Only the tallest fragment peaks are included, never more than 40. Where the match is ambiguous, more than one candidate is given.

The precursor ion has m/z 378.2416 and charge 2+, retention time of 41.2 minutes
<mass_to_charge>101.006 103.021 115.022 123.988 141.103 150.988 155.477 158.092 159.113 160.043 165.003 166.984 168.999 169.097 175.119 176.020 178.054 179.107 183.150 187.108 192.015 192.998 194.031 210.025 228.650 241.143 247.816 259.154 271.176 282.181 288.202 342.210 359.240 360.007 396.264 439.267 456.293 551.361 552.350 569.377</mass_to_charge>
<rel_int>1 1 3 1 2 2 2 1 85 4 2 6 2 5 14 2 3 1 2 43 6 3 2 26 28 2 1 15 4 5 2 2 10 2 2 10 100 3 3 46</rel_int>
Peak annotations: y4 (456.293), a2 (159.113), y5 (569.377), b2 (187.108), y4^2 (228.650), y1 (175.119), y4-17 (439.267), y3 (359.240), b2-18 (169.097), b3-18 (282.181), y2-17 (271.176), y5-17 (552.350), y2 (288.202), y3-17 (342.210), y1-17 (158.092)
Peptide candidates:
1) SVLPALR | almost certain, 98%
PTMs: none; Chemical formula: C34H62N10O9; Calculated mass: 754.4701 Da; Precursor error: -2.0 ppm; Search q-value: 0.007; Observed mass: 754.469 Da

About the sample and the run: For digestion, trypsin was used. Tandem mass spectra were obtained on Q Exactive by means of HCD fragmentation.